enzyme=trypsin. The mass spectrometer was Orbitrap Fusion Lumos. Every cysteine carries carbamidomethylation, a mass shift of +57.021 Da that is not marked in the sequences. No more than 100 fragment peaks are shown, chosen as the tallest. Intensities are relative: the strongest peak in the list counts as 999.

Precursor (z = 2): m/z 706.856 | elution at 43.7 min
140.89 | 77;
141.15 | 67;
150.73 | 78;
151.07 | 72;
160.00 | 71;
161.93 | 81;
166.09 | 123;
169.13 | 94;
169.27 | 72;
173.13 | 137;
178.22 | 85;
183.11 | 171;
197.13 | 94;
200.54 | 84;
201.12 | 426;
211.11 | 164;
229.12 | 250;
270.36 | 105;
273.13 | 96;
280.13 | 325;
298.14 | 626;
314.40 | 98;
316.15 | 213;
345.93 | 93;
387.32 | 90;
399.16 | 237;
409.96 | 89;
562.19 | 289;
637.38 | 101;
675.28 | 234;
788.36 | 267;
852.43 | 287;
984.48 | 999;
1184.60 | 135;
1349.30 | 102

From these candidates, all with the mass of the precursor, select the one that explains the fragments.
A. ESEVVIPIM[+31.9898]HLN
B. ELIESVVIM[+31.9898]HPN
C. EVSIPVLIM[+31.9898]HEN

C

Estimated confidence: 0.90
Peak annotations: int. PV-28 at 169.13 | int. PV at 197.13 | a2 at 201.12 | b2-18 at 211.11 | b2 at 229.12 | b3-18 at 298.14 | b3 at 316.15 | y3 at 399.16 | y4 at 562.19 | y5 at 675.28 | y6 at 788.36 | y8 at 984.48 | y10 at 1184.60